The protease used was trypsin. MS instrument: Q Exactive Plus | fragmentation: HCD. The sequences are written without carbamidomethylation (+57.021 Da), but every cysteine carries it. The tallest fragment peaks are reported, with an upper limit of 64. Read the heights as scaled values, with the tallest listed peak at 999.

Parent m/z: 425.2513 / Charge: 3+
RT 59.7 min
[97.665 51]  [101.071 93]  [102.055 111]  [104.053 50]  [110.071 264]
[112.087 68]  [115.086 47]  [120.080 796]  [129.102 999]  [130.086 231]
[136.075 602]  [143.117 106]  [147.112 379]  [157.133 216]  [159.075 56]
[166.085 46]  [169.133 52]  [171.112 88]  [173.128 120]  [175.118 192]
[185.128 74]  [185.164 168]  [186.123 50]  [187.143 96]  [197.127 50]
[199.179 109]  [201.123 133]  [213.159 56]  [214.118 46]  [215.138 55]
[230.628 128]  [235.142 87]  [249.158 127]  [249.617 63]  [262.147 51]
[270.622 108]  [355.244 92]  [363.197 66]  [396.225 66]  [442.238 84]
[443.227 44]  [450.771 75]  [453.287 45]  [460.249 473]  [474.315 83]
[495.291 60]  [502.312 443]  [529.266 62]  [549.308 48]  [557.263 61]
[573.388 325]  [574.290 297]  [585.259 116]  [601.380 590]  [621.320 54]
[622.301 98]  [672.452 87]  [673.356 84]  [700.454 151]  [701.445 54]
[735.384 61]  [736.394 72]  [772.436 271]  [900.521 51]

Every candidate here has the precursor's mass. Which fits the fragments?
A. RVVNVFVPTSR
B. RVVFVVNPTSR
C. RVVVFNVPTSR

Chosen: B (RVVFVVNPTSR). b and y ions matched: 6 for A, 12 for B and 8 for C.

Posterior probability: 99%
Peak identities: 175.118 y1, 262.147 y2, 363.197 y3, 460.249 y4, 230.628 y4++, 574.290 y5, 673.356 y6, 772.436 y7, 355.244 b3, 502.312 b4, 601.380 b5, 700.454 b6, 442.238 y4-H2O, 443.227 y4-NH3, 557.263 y5-NH3, 120.080 b2-NH3++, 474.315 a4, 573.388 a5, 672.452 a6, 112.087 immonium R-NH3